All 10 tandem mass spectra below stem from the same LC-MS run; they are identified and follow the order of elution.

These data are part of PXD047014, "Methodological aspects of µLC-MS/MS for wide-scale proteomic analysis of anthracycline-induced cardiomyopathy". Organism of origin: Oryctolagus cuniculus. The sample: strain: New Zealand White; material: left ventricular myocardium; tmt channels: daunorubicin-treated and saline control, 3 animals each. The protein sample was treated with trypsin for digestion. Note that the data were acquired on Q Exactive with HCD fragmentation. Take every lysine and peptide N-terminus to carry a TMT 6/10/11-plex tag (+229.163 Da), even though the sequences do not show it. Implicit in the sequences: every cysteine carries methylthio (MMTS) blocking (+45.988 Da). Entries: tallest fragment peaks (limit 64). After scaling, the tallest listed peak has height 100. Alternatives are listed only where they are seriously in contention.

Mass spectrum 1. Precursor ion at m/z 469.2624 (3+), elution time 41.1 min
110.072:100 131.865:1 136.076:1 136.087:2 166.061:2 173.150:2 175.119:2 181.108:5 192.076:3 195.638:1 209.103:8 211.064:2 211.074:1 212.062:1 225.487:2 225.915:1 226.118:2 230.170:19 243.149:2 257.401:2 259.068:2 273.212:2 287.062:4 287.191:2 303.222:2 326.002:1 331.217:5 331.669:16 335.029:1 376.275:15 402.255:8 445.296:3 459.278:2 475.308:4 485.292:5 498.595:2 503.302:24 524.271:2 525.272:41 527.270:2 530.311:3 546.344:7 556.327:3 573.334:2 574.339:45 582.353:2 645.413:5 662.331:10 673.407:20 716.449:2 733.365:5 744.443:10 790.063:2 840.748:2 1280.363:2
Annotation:
376.275,y1
525.272,y2
662.331,y3
331.669,y3++
733.365,y4
331.217,b1
402.255,b2
503.302,b3
574.339,b4
673.407,b5
744.443,b6
485.292,b3-H2O
556.327,b4-H2O
303.222,a1
475.308,a3
546.344,a4
645.413,a5
716.449,a6
181.108,internal AH-CO
209.103,internal AH
259.068,internal HC-CO
287.062,internal HC
110.072,imm(H)
230.170,cleaved tag
Rank 1: TATAVAHCK
ID confidence: firm, 99%

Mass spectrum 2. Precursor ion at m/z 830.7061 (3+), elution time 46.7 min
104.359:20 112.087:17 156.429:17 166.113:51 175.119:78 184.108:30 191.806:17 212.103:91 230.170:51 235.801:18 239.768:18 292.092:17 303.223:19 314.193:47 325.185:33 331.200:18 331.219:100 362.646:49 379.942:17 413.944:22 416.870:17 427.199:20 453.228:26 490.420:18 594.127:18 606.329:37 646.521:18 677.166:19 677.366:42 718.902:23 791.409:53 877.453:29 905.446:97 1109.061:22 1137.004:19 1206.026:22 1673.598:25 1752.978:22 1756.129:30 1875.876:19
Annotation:
175.119,y1
166.113,y2++
362.646,y5++
331.219,b1
606.329,b4
677.366,b5
791.409,b6
905.446,b7
314.193,y2-NH3
303.223,a1
877.453,a7
184.108,internal NP-CO
212.103,internal NP
325.185,internal PNL
112.087,imm(R-NH3)
230.170,cleaved tag
Rank 1: TTSSANNPNLMYQDECDRR
ID confidence: good, 90%

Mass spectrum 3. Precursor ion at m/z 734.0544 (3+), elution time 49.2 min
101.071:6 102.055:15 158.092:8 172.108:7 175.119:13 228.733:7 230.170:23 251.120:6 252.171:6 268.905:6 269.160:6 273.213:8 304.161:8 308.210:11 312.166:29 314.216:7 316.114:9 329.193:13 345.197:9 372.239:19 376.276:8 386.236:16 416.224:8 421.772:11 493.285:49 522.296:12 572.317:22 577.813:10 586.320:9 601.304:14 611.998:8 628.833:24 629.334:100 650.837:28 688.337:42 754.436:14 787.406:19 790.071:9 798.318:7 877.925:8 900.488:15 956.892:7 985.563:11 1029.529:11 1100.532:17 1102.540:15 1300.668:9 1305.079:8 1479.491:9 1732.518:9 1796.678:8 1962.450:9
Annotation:
175.119,y1
329.193,y3
416.224,y4
601.304,y6
688.337,y7
787.406,y8
900.488,y9
1029.529,y10
386.236,b5++
985.563,b7
493.285,b7++
586.320,b9++
1300.668,b10
650.837,b10++
158.092,y1-NH3
312.166,y3-NH3
754.436,b5-NH3
316.114,internal GEE
101.071,imm(Q)
102.055,imm(E)
230.170,cleaved tag
Rank 1: RGSIQVDGEELVSGQSPGR
ID confidence: firm, 99%

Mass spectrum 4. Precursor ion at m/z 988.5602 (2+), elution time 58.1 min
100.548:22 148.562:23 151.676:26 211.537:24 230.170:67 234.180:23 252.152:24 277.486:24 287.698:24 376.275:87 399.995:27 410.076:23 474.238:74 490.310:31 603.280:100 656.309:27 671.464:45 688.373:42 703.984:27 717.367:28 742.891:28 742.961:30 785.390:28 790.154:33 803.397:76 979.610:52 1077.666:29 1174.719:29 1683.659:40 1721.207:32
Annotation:
376.275,y1
671.464,y4
979.610,y7
490.310,y7++
474.238,b2
603.280,b3
803.397,b5
785.390,b5-H2O
230.170,cleaved tag
Rank 1: EDEISPPPPNPVVK
ID confidence: good, 90%

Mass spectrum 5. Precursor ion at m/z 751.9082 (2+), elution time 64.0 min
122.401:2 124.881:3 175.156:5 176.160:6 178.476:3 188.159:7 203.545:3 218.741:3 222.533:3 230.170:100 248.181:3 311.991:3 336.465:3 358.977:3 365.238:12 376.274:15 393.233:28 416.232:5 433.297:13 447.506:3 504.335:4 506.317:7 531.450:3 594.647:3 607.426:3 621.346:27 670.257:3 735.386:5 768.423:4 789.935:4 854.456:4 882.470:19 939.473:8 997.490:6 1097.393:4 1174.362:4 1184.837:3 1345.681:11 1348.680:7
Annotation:
376.274,y1
433.297,y2
768.423,y5
997.490,y8
393.233,b1
506.317,b2
621.346,b3
735.386,b5
882.470,b6
939.473,b7
365.238,a1
854.456,a6
230.170,cleaved tag
Rank 1: YLDGGFGMGK
ID confidence: firm, 99%

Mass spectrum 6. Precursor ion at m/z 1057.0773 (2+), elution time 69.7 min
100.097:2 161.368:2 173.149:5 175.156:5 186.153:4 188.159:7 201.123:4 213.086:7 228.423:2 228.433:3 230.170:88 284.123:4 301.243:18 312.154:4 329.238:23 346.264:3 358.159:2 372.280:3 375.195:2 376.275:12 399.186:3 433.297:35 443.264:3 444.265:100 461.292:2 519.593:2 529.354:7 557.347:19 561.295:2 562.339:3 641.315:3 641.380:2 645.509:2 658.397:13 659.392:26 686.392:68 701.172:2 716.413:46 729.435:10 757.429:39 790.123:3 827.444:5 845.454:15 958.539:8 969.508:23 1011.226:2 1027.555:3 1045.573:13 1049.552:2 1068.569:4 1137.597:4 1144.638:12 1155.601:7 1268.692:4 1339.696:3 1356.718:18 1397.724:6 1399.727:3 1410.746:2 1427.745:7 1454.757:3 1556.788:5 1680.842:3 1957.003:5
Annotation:
376.275,y1
433.297,y2
562.339,y3
659.392,y4
716.413,y5
845.454,y6
958.539,y7
1045.573,y8
1144.638,y9
1356.718,y11
1427.745,y12
1556.788,y13
329.238,b1
444.265,b2
557.347,b3
686.392,b4
757.429,b5
969.508,b7
1068.569,b8
1155.601,b9
1268.692,b10
1397.724,b11
1454.757,b12
1680.842,b14
641.380,y4-H2O
827.444,y6-H2O
1027.555,y8-H2O
1339.696,y11-NH3
1137.597,b9-H2O
301.243,a1
529.354,a3
658.397,a4
729.435,a5
201.123,internal SL
213.086,internal PD
284.123,internal APD
312.154,internal PDV
358.159,internal DIE
399.186,internal PDVS
641.315,internal PDVSLE
230.170,cleaved tag
Rank 1: VDIEAPDVSLEGPEGK
ID confidence: firm, 99%

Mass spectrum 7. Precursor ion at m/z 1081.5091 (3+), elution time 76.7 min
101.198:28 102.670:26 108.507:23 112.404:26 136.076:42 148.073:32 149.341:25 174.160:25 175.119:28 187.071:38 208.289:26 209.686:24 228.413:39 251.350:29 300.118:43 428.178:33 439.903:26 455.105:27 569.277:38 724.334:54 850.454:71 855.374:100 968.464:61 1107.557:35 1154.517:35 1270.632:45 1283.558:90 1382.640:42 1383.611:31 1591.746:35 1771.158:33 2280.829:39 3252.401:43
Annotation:
175.119,y1
569.277,y4
850.454,y7
1107.557,y9
1270.632,y10
724.334,b4
855.374,b5
968.464,b6
1154.517,b8
1283.558,b9
1382.640,b10
187.071,internal GE
300.118,internal PSD
428.178,internal PSDQ
136.076,imm(Y)
Rank 1: SYEDMIGEEVPSDQYYWAPLAQHER
ID confidence: good, 90%

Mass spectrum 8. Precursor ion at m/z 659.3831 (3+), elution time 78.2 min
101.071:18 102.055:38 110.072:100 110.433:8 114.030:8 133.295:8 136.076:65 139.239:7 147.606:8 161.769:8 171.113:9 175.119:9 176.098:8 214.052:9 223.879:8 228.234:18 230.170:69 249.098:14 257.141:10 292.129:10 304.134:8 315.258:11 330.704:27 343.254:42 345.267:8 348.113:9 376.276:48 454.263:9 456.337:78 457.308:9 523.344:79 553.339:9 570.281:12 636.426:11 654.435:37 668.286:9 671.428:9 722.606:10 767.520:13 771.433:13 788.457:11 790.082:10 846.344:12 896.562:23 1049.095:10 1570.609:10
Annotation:
376.276,y1
523.344,y2
330.704,y3++
788.457,y4
343.254,b1
456.337,b2
654.435,b4
767.520,b5
896.562,b6
771.433,y4-NH3
636.426,b4-H2O
315.258,a1
292.129,internal YQ
101.071,imm(Q)
102.055,imm(E)
110.072,imm(H)
136.076,imm(Y)
230.170,cleaved tag
Rank 1: IIPTLEEYQHFK
ID confidence: firm, 99%

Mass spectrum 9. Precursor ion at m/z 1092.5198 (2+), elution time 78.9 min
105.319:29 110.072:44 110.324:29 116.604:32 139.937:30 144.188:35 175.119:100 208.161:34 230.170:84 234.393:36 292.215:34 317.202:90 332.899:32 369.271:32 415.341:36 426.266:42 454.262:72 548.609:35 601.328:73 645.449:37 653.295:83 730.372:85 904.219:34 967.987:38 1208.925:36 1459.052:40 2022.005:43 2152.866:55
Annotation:
175.119,y1
653.295,y5
317.202,b1
454.262,b2
601.328,b3
730.372,b4
426.266,a2
110.072,imm(H)
230.170,cleaved tag
Rank 1: SHFEQWGTLTDCVVMR
ID confidence: good, 90%

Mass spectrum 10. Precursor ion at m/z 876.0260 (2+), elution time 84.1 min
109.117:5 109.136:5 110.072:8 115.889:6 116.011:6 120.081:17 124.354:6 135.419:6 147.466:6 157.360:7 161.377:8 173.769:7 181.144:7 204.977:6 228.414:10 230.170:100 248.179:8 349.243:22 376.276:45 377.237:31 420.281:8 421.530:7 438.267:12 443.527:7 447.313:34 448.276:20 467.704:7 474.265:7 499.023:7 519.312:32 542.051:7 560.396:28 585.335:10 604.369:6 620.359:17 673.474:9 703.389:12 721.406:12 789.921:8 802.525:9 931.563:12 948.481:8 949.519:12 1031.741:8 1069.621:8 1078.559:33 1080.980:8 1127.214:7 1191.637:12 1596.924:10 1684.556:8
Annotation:
376.276,y1
447.313,y2
560.396,y3
673.474,y4
802.525,y5
931.563,y6
377.237,b1
448.276,b2
519.312,b3
620.359,b4
721.406,b5
949.519,b7
1078.559,b8
1191.637,b9
703.389,b5-H2O
349.243,a1
420.281,a2
120.081,imm(F)
230.170,cleaved tag
Rank 1: FAATTVEEILAK
ID confidence: firm, 99%